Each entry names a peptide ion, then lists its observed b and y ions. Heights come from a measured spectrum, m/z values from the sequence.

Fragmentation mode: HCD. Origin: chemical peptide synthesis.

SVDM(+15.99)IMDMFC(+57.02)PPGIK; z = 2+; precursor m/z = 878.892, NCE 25
511.324 100 (y5)
1195.531 97 (y10)
1064.490 62 (y9)
449.170 36 (b4)
818.423 35 (y7)
671.354 32 (y6)
1308.615 23 (y11)
562.254 19 (b5)
949.463 19 (y8)
414.271 13 (y4)
808.322 13 (b7)
302.135 11 (b3)
147.113 8 (y1)
693.295 7 (b6)
785.842 7 (y13++)
1246.461 7 (b10)
728.329 5 (y12++)
1570.677 5 (y13)
187.108 4 (b2)
939.362 4 (b8)
1086.430 4 (b9)

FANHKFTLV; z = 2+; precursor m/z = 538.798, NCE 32
219.113 100 (b2)
231.170 98 (y2)
846.426 92 (b7)
480.259 91 (b8++)
598.310 83 (b5)
423.716 70 (b7++)
745.378 67 (b6)
118.086 58 (y1)
465.264 58 (y8++)
744.440 47 (y6)
470.215 45 (b4)
429.745 43 (y7++)
607.381 43 (y5)
858.483 37 (y7)
959.510 21 (b8)
372.724 18 (y6++)
333.156 17 (b3)
373.193 16 (b6++)
929.520 12 (y8)
332.218 5 (y3)
479.286 4 (y4)

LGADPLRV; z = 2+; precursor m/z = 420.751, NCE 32
484.324 100 (y4)
727.410 56 (y7)
171.113 22 (b2)
670.388 13 (y6)
599.351 10 (y5)
242.666 7 (y4++)
242.150 4 (b3)
387.271 4 (y3)
118.086 3 (y1)
357.177 3 (b4)
274.187 2 (y2)

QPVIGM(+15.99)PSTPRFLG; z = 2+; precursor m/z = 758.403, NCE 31
874.478 100 (y8)
1078.535 32 (y10)
589.346 23 (y5)
325.187 11 (b3)
1191.619 9 (y11)
437.743 8 (y8++)
1021.514 8 (y9)
690.393 6 (y6)
1290.688 6 (y12)
694.374 4 (y13++)
777.425 4 (y7)
226.119 3 (b2)
492.293 2 (y4)
511.260 2 (y9++)
642.328 2 (b6)
596.313 1 (y11++)

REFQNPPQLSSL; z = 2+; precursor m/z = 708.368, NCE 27
675.321 100 (b5)
741.414 52 (y7)
555.788 31 (b9++)
997.485 31 (b8)
1110.569 20 (b9)
219.134 19 (y2)
499.246 19 (b8++)
561.278 14 (b4)
599.304 14 (b10++)
772.374 10 (b6)
1197.601 10 (b10)
306.166 9 (y3)
644.361 7 (y6)
386.690 6 (b6++)
419.250 5 (y4)
132.102 4 (y1)
435.217 4 (b7++)
433.219 3 (b3)
642.820 3 (b11++)
855.457 3 (y8)
286.151 2 (b2)
1284.633 1 (b11)

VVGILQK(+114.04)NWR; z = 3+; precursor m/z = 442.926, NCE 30
717.379 100 (y4)
845.438 100 (y5)
958.522 88 (y6)
479.764 75 (y6++)
475.241 51 (y3)
199.144 38 (b2)
361.198 27 (y2)
564.817 21 (y8++)
175.119 19 (y1)
423.222 15 (y5++)
614.352 15 (y9++)
256.166 12 (b3)
536.307 12 (y7++)
369.250 4 (b4)
1128.627 3 (y8)

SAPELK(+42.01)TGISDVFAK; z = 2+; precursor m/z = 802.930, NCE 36
937.499 100 (y9)
365.218 74 (y3)
836.451 60 (y8)
666.346 49 (y6)
1107.604 49 (y10)
218.150 47 (y2)
464.287 45 (y4)
147.113 31 (y1)
1220.688 29 (y11)
723.896 21 (y13++)
579.314 20 (y5)
668.361 14 (b6)
385.172 12 (b4)
498.256 11 (b5)
779.430 11 (y7)
1349.731 11 (y12)
159.076 10 (b2)
256.129 9 (b3)
470.261 7 (b9++)
1446.784 5 (y13)
554.306 4 (y10++)
610.848 2 (y11++)

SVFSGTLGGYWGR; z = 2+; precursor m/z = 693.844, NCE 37
695.326 100 (y6)
1053.511 68 (y10)
966.479 54 (y9)
808.410 42 (y7)
187.108 37 (b2)
1200.580 37 (y11)
638.305 23 (y5)
909.458 21 (y8)
175.119 11 (y1)
232.140 10 (y2)
418.220 10 (y3)
334.176 7 (b3)
581.283 6 (y4)
421.208 2 (b4)

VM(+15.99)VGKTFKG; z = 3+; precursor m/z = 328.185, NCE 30
637.367 100 (y6)
204.134 97 (y2)
351.203 70 (y3)
452.250 67 (y4)
247.111 57 (b2)
368.721 26 (y7++)
319.187 24 (y6++)
442.239 18 (y8++)
580.345 17 (y5)
736.435 12 (y7)
290.676 9 (y5++)
390.210 7 (b7++)
226.629 6 (y4++)
346.180 5 (b3)
403.201 4 (b4)